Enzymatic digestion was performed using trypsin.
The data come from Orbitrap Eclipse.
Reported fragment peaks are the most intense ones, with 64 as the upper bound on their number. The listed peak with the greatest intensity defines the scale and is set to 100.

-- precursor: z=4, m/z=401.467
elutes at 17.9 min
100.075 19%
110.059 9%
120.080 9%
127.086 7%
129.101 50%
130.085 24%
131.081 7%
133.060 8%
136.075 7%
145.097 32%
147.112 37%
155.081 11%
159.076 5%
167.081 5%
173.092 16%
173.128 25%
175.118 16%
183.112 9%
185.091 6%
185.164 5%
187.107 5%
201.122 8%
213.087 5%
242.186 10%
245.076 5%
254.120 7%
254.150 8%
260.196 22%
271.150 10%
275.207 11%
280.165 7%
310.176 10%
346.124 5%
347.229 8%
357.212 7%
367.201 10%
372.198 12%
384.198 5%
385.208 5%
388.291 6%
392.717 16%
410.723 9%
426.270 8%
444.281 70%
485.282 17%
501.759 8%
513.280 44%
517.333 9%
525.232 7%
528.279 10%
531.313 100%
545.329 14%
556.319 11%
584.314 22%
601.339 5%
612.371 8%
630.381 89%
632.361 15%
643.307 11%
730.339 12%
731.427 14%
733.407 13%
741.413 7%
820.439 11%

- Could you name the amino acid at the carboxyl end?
  That is lysine (K).

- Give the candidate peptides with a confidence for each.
  #1 NRELAQASTDELKK | 99%

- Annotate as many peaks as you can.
  - 129.10: y(1)-H2O
- 130.09: y(1)-NH3
- 147.11: y(1)
- 271.15: b(2)
- 275.21: y(2)
- 346.12: int TDE
- 372.20: a(3)
- 388.29: y(3)
- 410.72: y(7)++
- 485.28: a(4)
- 501.76: y(9)-NH3++
- 513.28: b(4)
- 517.33: y(4)
- 556.32: a(5)
- 584.31: b(5)
- 632.36: y(5)
- 733.41: y(6)
- 820.44: y(7)

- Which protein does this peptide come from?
  Protoporphyrinogen oxidase (KIW84_035326, A0A9D4Y5T2, Pisum sativum), residues 398 to 411.

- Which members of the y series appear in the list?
  y1, y2, y3, y4, y5, y6 and y7.

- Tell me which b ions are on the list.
  b2, b4 and b5.

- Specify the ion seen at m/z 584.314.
  You are looking at b(5) at m/z 584.314, which corresponds to the first 5 residues (NRELA), charge 1+.